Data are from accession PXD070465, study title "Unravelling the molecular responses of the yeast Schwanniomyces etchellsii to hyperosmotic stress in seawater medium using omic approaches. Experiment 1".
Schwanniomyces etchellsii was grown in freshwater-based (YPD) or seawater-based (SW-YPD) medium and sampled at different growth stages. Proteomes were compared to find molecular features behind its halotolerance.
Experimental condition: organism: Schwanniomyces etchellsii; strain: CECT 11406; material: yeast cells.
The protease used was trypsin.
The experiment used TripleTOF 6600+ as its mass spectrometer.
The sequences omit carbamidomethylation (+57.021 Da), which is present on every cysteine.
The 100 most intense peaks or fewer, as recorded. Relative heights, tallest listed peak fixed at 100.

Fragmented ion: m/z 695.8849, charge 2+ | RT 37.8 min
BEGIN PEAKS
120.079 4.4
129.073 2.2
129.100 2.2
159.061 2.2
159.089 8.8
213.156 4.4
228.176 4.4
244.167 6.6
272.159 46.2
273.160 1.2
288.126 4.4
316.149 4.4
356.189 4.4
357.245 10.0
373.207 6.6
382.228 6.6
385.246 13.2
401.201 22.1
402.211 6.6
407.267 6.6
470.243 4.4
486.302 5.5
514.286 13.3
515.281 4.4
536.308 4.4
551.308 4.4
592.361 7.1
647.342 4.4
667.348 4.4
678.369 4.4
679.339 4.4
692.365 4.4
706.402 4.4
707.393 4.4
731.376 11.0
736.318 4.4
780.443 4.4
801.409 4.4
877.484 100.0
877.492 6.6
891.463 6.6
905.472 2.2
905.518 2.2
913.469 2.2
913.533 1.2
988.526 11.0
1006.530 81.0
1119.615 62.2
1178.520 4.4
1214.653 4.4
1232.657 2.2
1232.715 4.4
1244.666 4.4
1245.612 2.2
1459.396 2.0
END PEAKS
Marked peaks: 877.48 = y7; 1006.53 = y8; 1119.62 = y9; 272.16 = b3; 514.29 = b5; 385.25 = b4; 988.53 = y8-H2O; 244.17 = a3; 407.27 = y3; 120.08 = Imm-F; 536.31 = y4; 551.31 = y9-H2O^2; 667.35 = y5; 780.44 = y6; 1232.72 = y10; 1244.67 = b11; 273.16 = b3 isotope
Plausible peptides: {"TGIIEPLMEFIK": 0.99}
Molecular formula: C65H107N13O18S
Mass error: -1.8 ppm
Explained intensity: 66%
Cleavages seen: 9 of 11
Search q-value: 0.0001
Observed mass: 1389.755 Da